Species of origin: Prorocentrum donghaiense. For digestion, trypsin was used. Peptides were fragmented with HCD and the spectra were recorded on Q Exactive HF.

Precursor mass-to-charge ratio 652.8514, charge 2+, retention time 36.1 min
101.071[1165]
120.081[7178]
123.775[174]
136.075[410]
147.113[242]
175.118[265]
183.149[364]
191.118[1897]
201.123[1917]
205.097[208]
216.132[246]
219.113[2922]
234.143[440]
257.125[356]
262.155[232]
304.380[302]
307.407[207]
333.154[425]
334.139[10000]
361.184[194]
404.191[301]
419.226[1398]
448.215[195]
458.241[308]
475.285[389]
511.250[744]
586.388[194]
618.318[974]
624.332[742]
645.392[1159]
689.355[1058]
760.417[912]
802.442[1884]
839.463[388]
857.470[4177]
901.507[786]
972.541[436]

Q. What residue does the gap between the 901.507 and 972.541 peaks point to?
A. A difference of 71.034 is observed; it matches alanine (A), residue mass 71.037.

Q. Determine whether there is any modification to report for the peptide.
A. No, none.

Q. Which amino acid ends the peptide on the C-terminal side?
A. Arginine (R).

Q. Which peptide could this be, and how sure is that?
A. FGQAVLAGLSGER
Confidence: very strong, 99%

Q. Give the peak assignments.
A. {"120.081": "F immonium", "802.442": "y8", "101.071": "Q immonium", "689.355": "y7", "618.318": "y6", "901.507": "y9", "972.541": "y10", "333.154": "b3", "839.463": "b9-H2O", "257.125": "int(GQA)", "404.191": "b4", "175.118": "y1", "205.097": "b2", "448.215": "y4", "361.184": "y3"}

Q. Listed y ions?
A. y1, y3, y4, y6, y7, y8, y9 and y10.

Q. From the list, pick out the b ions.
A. b2, b3 and b4.

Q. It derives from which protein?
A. Lactate/malate dehydrogenase C-terminal domain-containing protein (PCOR1329_LOCUS39231, A0ABN9THS2, Prorocentrum cordatum), residues 111 to 123.